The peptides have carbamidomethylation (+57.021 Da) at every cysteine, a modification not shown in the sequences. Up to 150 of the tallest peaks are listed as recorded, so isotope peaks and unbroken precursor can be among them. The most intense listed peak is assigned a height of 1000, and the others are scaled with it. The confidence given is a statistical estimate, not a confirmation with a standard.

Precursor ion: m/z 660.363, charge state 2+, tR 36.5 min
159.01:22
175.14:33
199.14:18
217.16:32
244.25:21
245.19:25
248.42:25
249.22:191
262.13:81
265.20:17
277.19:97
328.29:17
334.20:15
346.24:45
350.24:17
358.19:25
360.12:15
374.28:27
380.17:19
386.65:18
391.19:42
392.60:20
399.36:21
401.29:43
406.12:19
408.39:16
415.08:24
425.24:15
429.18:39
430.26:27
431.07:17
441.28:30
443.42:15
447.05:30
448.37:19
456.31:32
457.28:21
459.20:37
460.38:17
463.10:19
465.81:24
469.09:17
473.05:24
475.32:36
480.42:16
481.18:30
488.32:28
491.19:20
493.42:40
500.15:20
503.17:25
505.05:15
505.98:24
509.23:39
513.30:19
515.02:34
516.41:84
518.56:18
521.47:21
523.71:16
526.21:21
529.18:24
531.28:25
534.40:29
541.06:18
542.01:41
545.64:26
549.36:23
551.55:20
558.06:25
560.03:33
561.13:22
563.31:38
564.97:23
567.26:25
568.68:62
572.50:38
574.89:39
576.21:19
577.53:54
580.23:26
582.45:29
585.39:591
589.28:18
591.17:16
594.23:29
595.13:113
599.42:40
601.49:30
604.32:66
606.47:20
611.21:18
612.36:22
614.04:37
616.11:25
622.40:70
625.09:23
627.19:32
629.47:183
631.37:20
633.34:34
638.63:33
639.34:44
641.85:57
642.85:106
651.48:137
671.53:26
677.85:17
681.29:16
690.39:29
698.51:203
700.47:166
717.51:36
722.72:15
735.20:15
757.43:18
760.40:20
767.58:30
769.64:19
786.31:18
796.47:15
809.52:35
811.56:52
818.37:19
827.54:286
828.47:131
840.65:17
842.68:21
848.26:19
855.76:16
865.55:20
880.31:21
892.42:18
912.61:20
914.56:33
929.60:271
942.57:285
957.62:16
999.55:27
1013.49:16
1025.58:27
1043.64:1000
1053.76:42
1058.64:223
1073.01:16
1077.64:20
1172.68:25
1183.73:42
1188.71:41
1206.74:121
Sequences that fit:
#1 LYTDEIPLLSR, probability 99%
Modified residues: none
Chemical formula: C60H98N14O19
Calculated mass: 1318.7133 Da
Explained intensity: 50%
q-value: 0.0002
Neutral mass: 1318.711 Da
Peaks accounted for:
175.14 y1
262.13 y2
488.32 y4
585.39 y5
698.51 y6
827.54 y7
942.57 y8
1043.64 y9
1206.74 y10
277.19 b2
493.42 b4
622.40 b5
1058.64 b9
245.19 y2-NH3
809.52 y7-H2O
1025.58 y9-H2O
1188.71 y10-H2O
595.13 y10-H2O²⁺
475.32 b4-H2O
604.32 b5-H2O
249.22 a2
651.48 p-H2O²⁺
828.47 y7 isotope

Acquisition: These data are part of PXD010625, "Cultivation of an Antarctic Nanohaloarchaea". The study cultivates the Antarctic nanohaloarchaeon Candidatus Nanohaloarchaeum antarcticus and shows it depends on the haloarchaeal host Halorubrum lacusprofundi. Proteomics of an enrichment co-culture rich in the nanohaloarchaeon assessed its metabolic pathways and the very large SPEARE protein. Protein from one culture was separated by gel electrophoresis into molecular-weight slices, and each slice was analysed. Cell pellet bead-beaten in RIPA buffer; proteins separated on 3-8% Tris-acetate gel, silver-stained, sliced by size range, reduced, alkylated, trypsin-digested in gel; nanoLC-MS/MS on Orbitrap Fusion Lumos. Sample details: run type: fraction series; organism: Candidatus Nanohaloarchaeum antarcticus with Halorubrum lacusprofundi (enrichment co-culture); material: cells (whole cell protein extract); extract: SDS-PAGE gel slice, in-gel trypsin digest; fraction: gel slice 95-175 kDa. Enzyme: trypsin. These spectra were measured on Orbitrap Fusion Lumos. Fragment masses are of low resolution, good to about 0.5 m/z.